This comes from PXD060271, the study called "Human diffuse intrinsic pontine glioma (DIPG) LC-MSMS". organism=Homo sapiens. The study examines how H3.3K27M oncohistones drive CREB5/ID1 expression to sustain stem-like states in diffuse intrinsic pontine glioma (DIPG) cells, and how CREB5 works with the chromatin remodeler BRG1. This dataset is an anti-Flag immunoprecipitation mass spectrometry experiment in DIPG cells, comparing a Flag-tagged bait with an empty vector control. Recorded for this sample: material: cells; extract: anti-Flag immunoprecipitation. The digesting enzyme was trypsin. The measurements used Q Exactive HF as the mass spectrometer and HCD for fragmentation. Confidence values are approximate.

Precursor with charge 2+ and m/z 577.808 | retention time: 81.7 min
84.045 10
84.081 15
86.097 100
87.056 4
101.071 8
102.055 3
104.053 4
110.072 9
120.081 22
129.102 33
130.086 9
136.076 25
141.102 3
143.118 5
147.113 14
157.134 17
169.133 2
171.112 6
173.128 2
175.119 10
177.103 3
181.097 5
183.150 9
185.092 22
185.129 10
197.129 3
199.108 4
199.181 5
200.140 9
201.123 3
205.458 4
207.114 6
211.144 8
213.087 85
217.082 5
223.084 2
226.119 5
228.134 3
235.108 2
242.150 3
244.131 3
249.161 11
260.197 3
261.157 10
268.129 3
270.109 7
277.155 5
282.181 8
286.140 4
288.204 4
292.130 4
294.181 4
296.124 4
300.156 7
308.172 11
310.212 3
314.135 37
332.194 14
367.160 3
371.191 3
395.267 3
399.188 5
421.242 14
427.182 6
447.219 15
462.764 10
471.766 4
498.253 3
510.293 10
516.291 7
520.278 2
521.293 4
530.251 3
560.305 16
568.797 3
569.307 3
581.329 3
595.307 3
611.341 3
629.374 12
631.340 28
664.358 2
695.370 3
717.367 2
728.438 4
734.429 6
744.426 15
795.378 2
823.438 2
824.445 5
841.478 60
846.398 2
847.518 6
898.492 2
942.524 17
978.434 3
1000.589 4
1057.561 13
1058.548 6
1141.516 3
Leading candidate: PDTPLALDANK
Estimated confidence: 0.99
Mods: none
Intensity explained: 68%
Protein's organism: Homo sapiens
Observed mass: 1153.601 Da
Fragment assignments: immonium L/I = 86.097 | b2 = 213.087 | y8 = 841.478 | b3 = 314.135 | y1-18 = 129.102 | y6 = 631.340 | a2 = 185.092 | int LA-28 = 157.134 | y9 = 942.524 | y5 = 560.305 | y4 = 447.219 | y7 = 744.426 | immonium K-17 = 84.081 | y8(2+) = 421.242 | y3 = 332.194 | y1 = 147.113 | y10 = 1057.561 | y9-18(2+) = 462.764 | y2 = 261.157 | int LA = 185.129 | int PLALD = 510.293 | y1-17 = 130.086 | int PL-28 = 183.150 | int PLA = 282.181 | int PL = 211.144 | int ALD = 300.156 | int TP-28 = 171.112 | y8-17 = 824.445 | int TP-18 = 181.097 | int DT = 217.082 | immonium N = 87.056 | b3-18 = 296.124 | a3 = 286.140 | y9(2+) = 471.766 | int TP = 199.108 | y2-17 = 244.131 | b6 = 595.307 | prec-18(2+) = 568.797 | int PLAL = 395.267 | int PLALDA = 581.329 | int ALDA = 371.191 | y10-18(2+) = 520.278